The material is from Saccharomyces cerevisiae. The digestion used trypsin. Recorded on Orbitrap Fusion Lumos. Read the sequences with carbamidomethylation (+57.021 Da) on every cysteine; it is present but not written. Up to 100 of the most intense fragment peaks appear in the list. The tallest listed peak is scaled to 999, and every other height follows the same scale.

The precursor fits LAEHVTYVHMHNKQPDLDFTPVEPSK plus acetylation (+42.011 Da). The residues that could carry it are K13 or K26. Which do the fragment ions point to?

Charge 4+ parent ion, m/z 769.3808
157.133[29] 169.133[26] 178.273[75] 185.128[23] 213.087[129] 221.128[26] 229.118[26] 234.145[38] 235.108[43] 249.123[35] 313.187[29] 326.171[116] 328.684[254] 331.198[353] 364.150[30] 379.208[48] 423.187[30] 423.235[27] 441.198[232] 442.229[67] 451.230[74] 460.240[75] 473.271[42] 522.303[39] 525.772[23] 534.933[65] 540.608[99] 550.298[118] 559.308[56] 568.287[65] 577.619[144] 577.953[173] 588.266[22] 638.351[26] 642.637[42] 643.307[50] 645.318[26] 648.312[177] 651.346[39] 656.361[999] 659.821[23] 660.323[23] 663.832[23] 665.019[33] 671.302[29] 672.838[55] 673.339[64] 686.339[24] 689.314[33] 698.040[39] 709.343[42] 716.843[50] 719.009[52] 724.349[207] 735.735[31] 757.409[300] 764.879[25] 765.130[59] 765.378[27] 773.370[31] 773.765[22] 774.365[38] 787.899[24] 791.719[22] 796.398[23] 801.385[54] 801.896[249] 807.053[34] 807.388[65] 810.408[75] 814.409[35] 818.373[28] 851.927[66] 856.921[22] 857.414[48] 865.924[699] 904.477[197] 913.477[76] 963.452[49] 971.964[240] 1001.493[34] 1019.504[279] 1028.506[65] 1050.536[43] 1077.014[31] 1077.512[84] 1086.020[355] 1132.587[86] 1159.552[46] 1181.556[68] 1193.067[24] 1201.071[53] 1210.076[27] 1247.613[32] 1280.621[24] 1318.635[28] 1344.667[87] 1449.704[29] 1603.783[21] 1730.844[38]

It is on K13, making the peptide LAEHVTYVHMHNK[Acetyl]QPDLDFTPVEPSK. Modification at K13 explains y6 at 656.361, b14++ at 865.924 and b18++ at 1086.020; modification at K26 does not.

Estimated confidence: 90%
Identified fragments:
- a2, 157.133
- b2, 185.128
- int PD, 213.087
- int FT-CO, 221.128
- int DL, 229.118
- y2, 234.145
- int FT, 249.123
- y3-H2O, 313.187
- int PDL, 326.171
- y6++, 328.684
- y3, 331.198
- int DFT, 364.150
- y7++, 379.208
- a4, 423.235
- int PDLD, 441.198
- y4-H2O, 442.229
- b4, 451.230
- y4, 460.240
- a5, 522.303
- b9++, 525.772
- b13+++, 534.933
- b5, 550.298
- y5, 559.308
- b14+++, 577.619
- b14+++ M+1, 577.953
- int PDLDF, 588.266
- y6-H2O, 638.351
- b16+++, 648.312
- b6, 651.346
- y6, 656.361
- b11++, 659.821
- b11++ M+1, 660.323
- y12-H2O++, 663.832
- y12++, 672.838
- y12++ M+1, 673.339
- int PDLDFT, 689.314
- b12++, 716.843
- b18+++, 724.349
- y7, 757.409
- precursor-H2O++++, 764.879
- precursor-NH3++++, 765.130
- precursor-NH3++++ M+1, 765.378
- b19+++, 773.370
- b7-H2O, 796.398
- b13++, 801.896
- b20+++, 807.053
- b20+++ M+1, 807.388
- b7, 814.409
- b14-H2O++, 856.921
- b14-NH3++, 857.414
- b14++, 865.924
- y8, 904.477
- b8, 913.477
- b16-NH3++, 963.452
- b16++, 971.964
- y9-H2O, 1001.493
- y9, 1019.504
- b17++, 1028.506
- b9, 1050.536
- b18-H2O++, 1077.014
- b18-NH3++, 1077.512
- b18++, 1086.020
- y10, 1132.587
- b19++, 1159.552
- b20-H2O++, 1201.071
- b20++, 1210.076
- y11, 1247.613
- b11, 1318.635
- y12, 1344.667
- b14, 1730.844